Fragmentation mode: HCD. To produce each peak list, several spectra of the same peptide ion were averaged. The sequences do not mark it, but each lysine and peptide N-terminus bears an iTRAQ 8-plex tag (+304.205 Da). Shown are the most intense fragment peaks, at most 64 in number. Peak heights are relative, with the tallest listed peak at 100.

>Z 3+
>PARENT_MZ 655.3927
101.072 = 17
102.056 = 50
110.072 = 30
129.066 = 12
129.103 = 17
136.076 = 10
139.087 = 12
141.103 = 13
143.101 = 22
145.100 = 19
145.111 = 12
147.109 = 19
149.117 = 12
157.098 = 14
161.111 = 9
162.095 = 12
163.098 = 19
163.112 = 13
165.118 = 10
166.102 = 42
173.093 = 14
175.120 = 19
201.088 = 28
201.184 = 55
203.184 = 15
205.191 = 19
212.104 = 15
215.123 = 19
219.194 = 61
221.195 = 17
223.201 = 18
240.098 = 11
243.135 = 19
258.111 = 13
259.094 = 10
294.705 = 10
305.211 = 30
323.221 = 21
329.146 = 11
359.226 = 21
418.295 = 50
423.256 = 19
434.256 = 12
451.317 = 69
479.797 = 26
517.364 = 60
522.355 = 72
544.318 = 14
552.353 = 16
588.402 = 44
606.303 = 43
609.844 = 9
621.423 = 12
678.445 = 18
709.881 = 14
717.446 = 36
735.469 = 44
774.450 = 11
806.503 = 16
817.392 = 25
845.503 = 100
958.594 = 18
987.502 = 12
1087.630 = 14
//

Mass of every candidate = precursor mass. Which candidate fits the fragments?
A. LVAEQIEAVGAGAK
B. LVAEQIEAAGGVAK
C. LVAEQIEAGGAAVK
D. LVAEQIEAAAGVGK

B, peptide LVAEQIEAAGGVAK.

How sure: confident
Assigned peaks: 845.503 = b5, 522.355 = y2, 451.317 = y1, 517.364 = b2, 102.056 = imm(E), 418.295 = b1, 735.469 = y5, 588.402 = b3, 717.446 = b4, 305.211 = whole tag, 958.594 = b6, 678.445 = y4, 101.072 = imm(Q), 806.503 = y6, 1087.630 = b7, 621.423 = y3, 329.146 = int. AEQ